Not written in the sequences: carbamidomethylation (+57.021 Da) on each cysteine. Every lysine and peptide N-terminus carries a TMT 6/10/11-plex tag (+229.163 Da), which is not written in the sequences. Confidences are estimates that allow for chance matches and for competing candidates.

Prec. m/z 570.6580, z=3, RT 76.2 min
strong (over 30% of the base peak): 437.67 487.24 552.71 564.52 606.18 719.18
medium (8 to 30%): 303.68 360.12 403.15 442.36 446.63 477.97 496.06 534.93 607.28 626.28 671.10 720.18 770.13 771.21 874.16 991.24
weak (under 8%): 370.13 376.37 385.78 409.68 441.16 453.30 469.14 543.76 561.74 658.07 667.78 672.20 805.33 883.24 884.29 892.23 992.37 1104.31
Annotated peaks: y3 at 606.18; y3^2 at 303.68; y4 at 719.18; y4^2 at 360.12; y5^2 at 409.68; y6^2 at 453.30; b4 at 658.07; b5 at 805.33; b5^2 at 403.15; b6 at 892.23; b6^2 at 446.63; b7 at 991.24; b7^2 at 496.06; b8 at 1104.31; b8^2 at 552.71; b9^2 at 626.28; y2-H2O at 441.16; b6-H2O at 874.16; b6-H2O^2 at 437.67; b7-H2O^2 at 487.24; b8-H2O^2 at 543.76; parent-H2O^3 at 564.52; y3+i at 607.28; y4+i at 720.18; b7+i at 992.37
Sequence: QDGQFSVLFT(-h2o)K
Confidence: high, 90%
Modifications: dehydration on T10
Calculated monoisotopic mass: 1708.9554 Da
Mass error: -1.9 ppm
From protein: Alpha-2-HS-glycoprotein (AHSG, P12763)
Protein positions: 121-131

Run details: The sample derives from Mus musculus. Proteins were proteolysed with trypsin. Tandem mass spectra were obtained by CID. Expect fragment mass errors of up to 0.5 m/z.